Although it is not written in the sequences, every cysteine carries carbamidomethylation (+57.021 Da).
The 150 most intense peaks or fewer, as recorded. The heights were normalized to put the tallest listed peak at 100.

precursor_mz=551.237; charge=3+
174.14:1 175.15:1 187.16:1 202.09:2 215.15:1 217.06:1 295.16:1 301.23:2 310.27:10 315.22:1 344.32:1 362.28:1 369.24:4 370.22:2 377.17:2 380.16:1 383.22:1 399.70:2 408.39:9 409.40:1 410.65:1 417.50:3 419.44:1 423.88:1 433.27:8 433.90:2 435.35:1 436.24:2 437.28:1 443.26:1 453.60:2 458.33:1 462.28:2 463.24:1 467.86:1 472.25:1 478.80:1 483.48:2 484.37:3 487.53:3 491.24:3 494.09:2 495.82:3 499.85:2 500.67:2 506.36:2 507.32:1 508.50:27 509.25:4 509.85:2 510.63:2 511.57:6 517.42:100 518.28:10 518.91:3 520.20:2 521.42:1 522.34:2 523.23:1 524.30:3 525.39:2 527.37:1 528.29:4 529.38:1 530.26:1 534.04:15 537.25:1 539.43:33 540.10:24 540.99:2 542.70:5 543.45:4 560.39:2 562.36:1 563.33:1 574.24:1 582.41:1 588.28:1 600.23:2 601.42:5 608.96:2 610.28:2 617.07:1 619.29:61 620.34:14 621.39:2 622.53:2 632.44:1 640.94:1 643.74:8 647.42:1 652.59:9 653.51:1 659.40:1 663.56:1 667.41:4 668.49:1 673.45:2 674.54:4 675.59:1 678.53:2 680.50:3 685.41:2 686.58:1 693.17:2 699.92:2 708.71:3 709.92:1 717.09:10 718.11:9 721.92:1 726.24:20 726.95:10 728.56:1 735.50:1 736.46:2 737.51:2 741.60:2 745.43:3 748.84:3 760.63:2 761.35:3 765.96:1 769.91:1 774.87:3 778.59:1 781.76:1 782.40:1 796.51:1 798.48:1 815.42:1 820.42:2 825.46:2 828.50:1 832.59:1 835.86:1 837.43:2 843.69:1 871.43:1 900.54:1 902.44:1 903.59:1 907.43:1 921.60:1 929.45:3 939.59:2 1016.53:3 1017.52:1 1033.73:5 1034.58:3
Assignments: 310.27 y(5)++, 408.39 b(7)++, 433.27 y(3), 462.28 b(4), 508.50 b(8)-H2O++, 517.42 b(8)++, 610.28 b(10)++, 619.29 y(5), 620.34 y(5) isotope, 643.74 y(10)-H2O++ or y(10)-NH3++, 652.59 y(10)++, 717.09 y(11)-H2O++, 726.24 y(11)++
Candidate: NSFLHESW[+31.9898]GEEER (fairly high)
Monoisotopic mass: 1650.6910 Da
Intensity explained: 45%
Bonds covered: 6 of 12
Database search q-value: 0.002

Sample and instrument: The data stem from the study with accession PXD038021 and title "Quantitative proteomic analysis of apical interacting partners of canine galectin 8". In terms of species, the sample is from Canis lupus familiaris. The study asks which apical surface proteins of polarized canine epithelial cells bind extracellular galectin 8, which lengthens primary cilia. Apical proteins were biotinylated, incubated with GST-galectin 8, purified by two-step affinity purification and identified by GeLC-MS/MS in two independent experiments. Recorded for this sample: treatment: GST-galectin 8 pull-down; extract: apical biotinylation and two-step affinity purification. The digest was prepared with trypsin. Setup: LTQ Orbitrap Elite, CID. Low-resolution MS/MS; allow 0.5 m/z on fragment masses.